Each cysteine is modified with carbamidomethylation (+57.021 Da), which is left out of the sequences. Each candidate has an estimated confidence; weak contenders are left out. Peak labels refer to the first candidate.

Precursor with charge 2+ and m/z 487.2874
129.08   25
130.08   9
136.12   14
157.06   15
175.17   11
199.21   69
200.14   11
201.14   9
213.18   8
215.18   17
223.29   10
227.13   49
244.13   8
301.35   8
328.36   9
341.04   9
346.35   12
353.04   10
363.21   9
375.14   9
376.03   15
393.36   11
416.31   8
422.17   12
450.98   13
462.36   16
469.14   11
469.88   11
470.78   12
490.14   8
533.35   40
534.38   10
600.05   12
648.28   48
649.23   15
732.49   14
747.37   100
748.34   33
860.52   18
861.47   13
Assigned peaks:
- y1 +R, 175.17
- y3 +TS, 363.21
- y4 +V, 462.36
- y5 +A, 533.35
- y6 +D, 648.28
- y7 +V, 747.37
- y8 +L, 860.52
- b2 +LL, 227.13
- y1-18, 157.06
- y2-18, 244.13
- a2, 199.21
- y5 iso1, 534.38
- y6 iso1, 649.23
- y7 iso1, 748.34
- y8 iso1, 861.47
Possible sequences:
  LLVDAVTSR (firm)
Precursor mass error: -0.2 ppm | Bond coverage: 7 of 8 | Measured neutral mass: 972.560 Da

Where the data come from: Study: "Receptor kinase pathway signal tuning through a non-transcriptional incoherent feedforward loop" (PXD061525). The sample comes from Arabidopsis thaliana. Recorded for this sample: treatment: CLE45 peptide; material: seedlings; dose: 20 nM; time: 2 h treatment; extract: anti-GFP immunoprecipitate, MAKR5 gel band 60-100 kDa. Digestion enzyme: trypsin. The spectra were recorded on Orbitrap Fusion. Fragment m/z values are accurate only to about 0.5.